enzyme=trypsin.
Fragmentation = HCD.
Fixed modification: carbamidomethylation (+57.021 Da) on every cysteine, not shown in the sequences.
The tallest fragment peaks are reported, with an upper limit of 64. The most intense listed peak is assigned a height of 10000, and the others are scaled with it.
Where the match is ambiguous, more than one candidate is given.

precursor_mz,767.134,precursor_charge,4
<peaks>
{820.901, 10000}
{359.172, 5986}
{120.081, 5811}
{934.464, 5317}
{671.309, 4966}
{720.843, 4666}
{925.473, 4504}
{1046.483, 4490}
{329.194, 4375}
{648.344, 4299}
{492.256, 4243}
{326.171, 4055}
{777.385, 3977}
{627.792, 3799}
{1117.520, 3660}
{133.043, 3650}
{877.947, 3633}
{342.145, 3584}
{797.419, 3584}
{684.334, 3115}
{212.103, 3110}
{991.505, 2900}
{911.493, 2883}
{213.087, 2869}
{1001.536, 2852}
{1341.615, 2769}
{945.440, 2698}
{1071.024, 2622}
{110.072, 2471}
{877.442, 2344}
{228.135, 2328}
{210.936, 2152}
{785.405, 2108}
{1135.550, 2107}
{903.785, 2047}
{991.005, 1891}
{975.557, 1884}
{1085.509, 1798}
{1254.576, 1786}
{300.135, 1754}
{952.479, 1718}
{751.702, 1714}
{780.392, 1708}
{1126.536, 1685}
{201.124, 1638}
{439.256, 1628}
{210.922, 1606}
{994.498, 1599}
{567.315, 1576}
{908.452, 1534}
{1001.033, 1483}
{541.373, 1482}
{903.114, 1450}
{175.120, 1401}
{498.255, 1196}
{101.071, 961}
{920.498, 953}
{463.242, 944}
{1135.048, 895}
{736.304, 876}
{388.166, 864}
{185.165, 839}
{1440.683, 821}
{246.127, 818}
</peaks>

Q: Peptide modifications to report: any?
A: No, none to report.

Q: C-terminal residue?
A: R = arginine.

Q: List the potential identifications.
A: NPFPDLLQCLNLSIVSHATCHGVYPGR
Assignment confidence: 0.98

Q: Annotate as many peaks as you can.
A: 101.07 is immonium Q; 110.07 is immonium H; 120.08 is immonium F; 133.04 is immonium C(cam); 175.12 is y1; 201.12 is LS internal; 212.10 is b2; 213.09 is PD internal; 228.14 is LN internal; 326.17 is PDL internal; 329.19 is y3; 342.15 is b3-17; 359.17 is b3; 388.17 is CLN internal; 439.26 is PDLL internal; 492.26 is y4; 567.32 is PDLLQ internal; 627.79 is y11^2+; 648.34 is y6; 671.31 is y12^2+; 684.33 is b6; 720.84 is y13^2+; 777.39 is y14^2+; 780.39 is b7-17; 785.41 is y7; 797.42 is b7; 820.90 is y15^2+; 877.44 is y16^2+; 877.95 is y16^2+ M+1; 903.11 is y24^3+; 908.45 is b8-17; 925.47 is b8; 934.46 is y17^2+; 945.44 is y8; 991.01 is y18^2+; 991.51 is y18^2+ M+1; 1046.48 is y9; 1071.02 is y19^2+; 1085.51 is b9; 1117.52 is y10; 1126.54 is y20-17^2+; 1135.05 is y20^2+; 1135.55 is y20^2+ M+1; 1254.58 is y11; 1341.62 is y12; 1440.68 is y13